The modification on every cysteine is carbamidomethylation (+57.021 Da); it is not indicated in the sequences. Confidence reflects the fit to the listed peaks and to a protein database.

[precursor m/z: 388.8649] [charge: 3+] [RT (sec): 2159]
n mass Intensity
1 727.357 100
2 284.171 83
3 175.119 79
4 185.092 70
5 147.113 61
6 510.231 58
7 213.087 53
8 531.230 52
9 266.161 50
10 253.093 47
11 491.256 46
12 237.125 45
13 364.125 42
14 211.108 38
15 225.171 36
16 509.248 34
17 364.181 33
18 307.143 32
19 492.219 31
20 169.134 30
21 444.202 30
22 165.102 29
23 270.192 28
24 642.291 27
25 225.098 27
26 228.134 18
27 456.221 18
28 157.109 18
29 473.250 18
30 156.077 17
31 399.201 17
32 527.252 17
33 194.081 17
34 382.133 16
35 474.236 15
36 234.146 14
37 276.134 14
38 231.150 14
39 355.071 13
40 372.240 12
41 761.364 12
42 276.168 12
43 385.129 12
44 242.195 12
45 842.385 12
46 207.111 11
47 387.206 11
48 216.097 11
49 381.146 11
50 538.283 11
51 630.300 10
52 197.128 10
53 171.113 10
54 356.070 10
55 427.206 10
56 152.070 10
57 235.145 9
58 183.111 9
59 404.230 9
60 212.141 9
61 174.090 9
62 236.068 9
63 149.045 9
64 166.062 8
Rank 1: KFQSFQDHK (prob. 99%)
Elemental formula: C53H77N15O15
Precursor error: +0.4 ppm
Backbone bonds with an ion: 7 of 8
Taxon: Homo sapiens
Precursor neutral mass: 1163.573 Da
Residues the ladder does not order: K1-F2
Peak assignments: 147.113 y1, 284.171 y2, 399.201 y3, 527.252 y4, 761.364 y6, 276.168 b2, 404.230 b3, 491.256 b4, 266.161 y2-18, 509.248 y4-18, 510.231 y4-17, 387.206 b3-17, 473.250 b4-18, 474.236 b4-17, 237.125 b4-18^2

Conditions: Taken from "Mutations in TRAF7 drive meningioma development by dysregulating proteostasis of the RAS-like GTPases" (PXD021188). Sample organism: Homo sapiens. The study asks how loss of the E3 ubiquitin ligase TRAF7, mutated in meningioma, rewires the proteome of primary meningeal cells. These shotgun proteome runs likely compare TRAF7 knockdown (shTRAF7) with GFP control knockdown (shGFP), in triplicate. Sample details: material: primary meningeal cells; extract: tryptic digest, total proteome. Digestion was done with trypsin. Mass spectrometer used: Q Exactive HF.